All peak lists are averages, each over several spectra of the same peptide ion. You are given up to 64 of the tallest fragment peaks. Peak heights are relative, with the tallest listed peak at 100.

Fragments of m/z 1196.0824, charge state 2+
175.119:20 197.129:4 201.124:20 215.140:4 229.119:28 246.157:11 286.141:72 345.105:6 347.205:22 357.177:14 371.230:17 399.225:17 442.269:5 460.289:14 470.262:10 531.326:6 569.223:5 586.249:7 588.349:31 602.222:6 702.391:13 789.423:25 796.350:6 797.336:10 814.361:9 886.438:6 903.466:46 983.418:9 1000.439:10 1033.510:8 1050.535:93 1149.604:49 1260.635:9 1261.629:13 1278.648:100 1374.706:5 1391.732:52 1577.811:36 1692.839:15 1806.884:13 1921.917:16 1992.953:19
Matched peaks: 175.119: y1, 246.157: y2, 347.205: y3, 460.289: y4, 531.326: y5, 588.349: y6, 702.391: y7, 789.423: y8, 903.466: y9, 1050.535: y10, 1149.604: y11, 1278.648: y12, 1391.732: y13, 1577.811: y14, 1692.839: y15, 1806.884: y16, 1921.917: y17, 1992.953: y18, 229.119: b2, 286.141: b3, 399.225: b4, 470.262: b5, 814.361: b8, 1000.439: b9, 886.438: y9-17, 1033.510: y10-17, 1260.635: y12-18, 1261.629: y12-17, 1374.706: y13-17, 796.350: b8-18, 797.336: b8-17, 983.418: b9-17, 201.124: a2, 371.230: a4, 442.269: a5, 197.129: int(LT-18), 215.140: int(LT), 345.105: int(DND), 357.177: int(GIAD)
Assignment: DLGIADNDWIEVFNSNGALTAR (0.99)
Modifications: none; Molecular formula: C104H159N29O36; Share of listed intensity explained: 98%; Backbone bonds with an ion: 20 of 21; Taxon: Escherichia coli; Residues whose order the peaks leave open: D1-L2

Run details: The sample was prepared from Escherichia coli. Method used for fragmentation: HCD.